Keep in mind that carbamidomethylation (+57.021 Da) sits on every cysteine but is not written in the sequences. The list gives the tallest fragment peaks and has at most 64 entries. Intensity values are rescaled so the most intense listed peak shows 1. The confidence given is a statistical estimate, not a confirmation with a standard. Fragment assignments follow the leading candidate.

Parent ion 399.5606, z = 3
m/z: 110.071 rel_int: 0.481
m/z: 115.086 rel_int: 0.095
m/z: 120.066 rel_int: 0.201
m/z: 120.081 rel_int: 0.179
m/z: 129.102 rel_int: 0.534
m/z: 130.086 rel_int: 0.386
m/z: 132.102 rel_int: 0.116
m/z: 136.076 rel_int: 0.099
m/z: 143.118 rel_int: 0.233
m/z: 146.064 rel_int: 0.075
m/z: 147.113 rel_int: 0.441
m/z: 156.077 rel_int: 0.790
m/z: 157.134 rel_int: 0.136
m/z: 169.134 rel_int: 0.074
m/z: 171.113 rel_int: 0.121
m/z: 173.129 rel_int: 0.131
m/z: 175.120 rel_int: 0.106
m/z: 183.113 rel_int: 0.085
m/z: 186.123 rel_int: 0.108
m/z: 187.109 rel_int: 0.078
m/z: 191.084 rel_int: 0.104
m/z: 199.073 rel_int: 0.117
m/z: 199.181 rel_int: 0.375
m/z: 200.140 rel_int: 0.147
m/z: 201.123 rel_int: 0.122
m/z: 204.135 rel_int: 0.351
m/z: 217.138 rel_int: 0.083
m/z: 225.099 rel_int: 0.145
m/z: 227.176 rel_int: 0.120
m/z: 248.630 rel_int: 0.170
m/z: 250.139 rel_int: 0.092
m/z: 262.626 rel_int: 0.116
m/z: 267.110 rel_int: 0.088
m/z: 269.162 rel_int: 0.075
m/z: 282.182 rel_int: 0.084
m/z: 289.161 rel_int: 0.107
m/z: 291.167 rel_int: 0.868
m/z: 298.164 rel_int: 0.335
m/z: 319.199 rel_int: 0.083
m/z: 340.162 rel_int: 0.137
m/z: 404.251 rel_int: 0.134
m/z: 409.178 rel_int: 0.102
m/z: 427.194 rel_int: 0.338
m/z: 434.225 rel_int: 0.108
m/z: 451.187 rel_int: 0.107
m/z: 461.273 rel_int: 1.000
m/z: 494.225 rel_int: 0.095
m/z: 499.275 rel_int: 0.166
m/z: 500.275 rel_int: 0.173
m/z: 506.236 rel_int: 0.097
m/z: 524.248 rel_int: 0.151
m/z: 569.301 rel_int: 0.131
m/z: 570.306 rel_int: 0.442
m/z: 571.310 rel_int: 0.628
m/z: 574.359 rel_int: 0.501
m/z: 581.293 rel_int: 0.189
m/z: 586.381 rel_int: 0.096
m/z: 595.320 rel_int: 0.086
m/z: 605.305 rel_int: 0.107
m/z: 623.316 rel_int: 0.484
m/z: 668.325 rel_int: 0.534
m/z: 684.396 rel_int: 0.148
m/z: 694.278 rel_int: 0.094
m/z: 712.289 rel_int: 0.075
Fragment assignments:
y1 +K	147.11
y2 +G	204.14
y3 +S	291.17
y4 +I	404.25
y5 +G	461.27
y6 +L	574.36
b3 +TTH	340.16
b4 +S	427.19
b5 +P	524.25
b5^2	262.63
b6 +V	623.32
y1-H2O	129.10
y1-NH3	130.09
y2-H2O	186.12
y2-NH3	187.11
b5-H2O	506.24
b6-H2O	605.31
a6	595.32
internal-LG-CO	143.12
internal-LG	171.11
internal-IS-CO	173.13
internal-IS-H2O	183.11
internal-IS	201.12
internal-HS	225.10
Imm-H	110.07
Assignment: TTHSPVLGISGK (almost certain)
PTMs: none | Formula: C52H89N15O17 | Theoretical neutral mass: 1195.6561 Da | Explained intensity: 51% | Bonds covered: 9 of 11 | From protein: Microsomal triglyceride transfer protein large subunit (mttp, A0A0R4IVV0) | Measured neutral mass: 1195.660 Da | Peptide ends: one end was not made by the enzyme

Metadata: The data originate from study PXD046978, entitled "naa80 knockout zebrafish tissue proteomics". Organism(s): Danio rerio. Sample conditions: material: gut; genotype: wild type. Peptides were generated by digestion with trypsin. Spectra from Orbitrap Exploris 480, fragmentation method HCD.